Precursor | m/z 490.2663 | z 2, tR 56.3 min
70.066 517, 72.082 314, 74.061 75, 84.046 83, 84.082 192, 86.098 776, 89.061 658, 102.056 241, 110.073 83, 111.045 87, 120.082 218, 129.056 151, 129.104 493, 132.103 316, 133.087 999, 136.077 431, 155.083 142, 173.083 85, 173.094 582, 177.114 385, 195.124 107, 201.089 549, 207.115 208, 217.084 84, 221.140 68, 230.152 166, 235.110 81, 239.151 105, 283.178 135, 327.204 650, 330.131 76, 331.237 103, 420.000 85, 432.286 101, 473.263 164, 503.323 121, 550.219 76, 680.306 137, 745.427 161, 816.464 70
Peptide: AEEFATKAL, 99%
Mods: none | Theoretical neutral mass: 978.5022 Da | Backbone bonds with an ion: 6 of 8 | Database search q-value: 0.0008 | Source protein: Protein TANC2 (TANC2, Q9HCD6) | Location: 1310-1318 | Species: Homo sapiens | Neutral mass: 978.518 Da
Fragment annotation: 132.103 (y1 +L), 331.237 (y3 +KA), 432.286 (y4 +T), 503.323 (y5 +A), 201.089 (b2 +AE), 330.131 (b3 +E), 173.094 (a2), 74.061 (immonium T), 84.046 (immonium E-H2O), 84.082 (immonium K-NH3), 86.098 (immonium L/I), 102.056 (immonium E), 120.082 (immonium F)

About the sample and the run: The sample analysed here came from Homo sapiens. Experimental condition: strain: HAP1; material: cultured cells; extract: HLA class I immunopeptides (W6/32 immunoprecipitation). Protease digestion: not performed. Instrument = Q Exactive HF; fragmentation = HCD.